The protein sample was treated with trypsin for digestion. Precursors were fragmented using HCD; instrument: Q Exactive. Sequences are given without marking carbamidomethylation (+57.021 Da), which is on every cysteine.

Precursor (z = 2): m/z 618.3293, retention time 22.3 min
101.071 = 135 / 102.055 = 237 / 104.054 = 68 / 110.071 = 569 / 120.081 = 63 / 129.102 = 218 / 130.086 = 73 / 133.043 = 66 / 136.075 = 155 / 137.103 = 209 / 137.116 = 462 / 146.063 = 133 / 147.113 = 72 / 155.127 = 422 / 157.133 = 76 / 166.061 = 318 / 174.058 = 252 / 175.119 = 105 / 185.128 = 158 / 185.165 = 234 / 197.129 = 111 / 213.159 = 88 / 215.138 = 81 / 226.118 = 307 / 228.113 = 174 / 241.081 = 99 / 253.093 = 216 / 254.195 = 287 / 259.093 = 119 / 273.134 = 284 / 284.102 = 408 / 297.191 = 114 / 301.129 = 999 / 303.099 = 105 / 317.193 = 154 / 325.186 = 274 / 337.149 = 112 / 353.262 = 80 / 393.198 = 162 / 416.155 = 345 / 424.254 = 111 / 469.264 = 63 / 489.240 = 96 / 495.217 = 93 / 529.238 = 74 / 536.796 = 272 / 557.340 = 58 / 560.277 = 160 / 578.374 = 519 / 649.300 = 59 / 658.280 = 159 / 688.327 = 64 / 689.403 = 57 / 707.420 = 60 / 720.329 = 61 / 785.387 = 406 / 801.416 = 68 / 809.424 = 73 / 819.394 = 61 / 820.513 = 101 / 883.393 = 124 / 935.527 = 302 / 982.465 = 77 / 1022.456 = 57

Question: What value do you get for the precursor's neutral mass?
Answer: 1234.644 Da, found by subtracting 1.00728 from the m/z and multiplying the difference by 2.

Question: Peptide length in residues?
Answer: A total of 11 residues.

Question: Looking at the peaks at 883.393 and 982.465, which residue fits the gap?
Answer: Subtraction gives 99.072, which matches the residue mass of valine (V) (99.068).

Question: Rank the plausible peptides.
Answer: YHDIEPGAVVK[+8.0142] (99%)

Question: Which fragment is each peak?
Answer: 102.06 -> Imm-E, 110.07 -> Imm-H, 136.08 -> Imm-Y, 137.12 -> y1-H2O, 155.13 -> y1, 226.12 -> internal PGA, 253.09 -> internal HD, 254.20 -> y2, 273.13 -> a2, 301.13 -> b2, 325.19 -> internal PGAV, 353.26 -> y3, 416.16 -> b3, 424.25 -> internal PGAVV, 495.22 -> internal HDIE, 529.24 -> b4, 536.80 -> y10(2+), 578.37 -> y6, 658.28 -> b5, 689.40 -> y7-H2O, 707.42 -> y7, 883.39 -> b8, 935.53 -> y9, 982.47 -> b9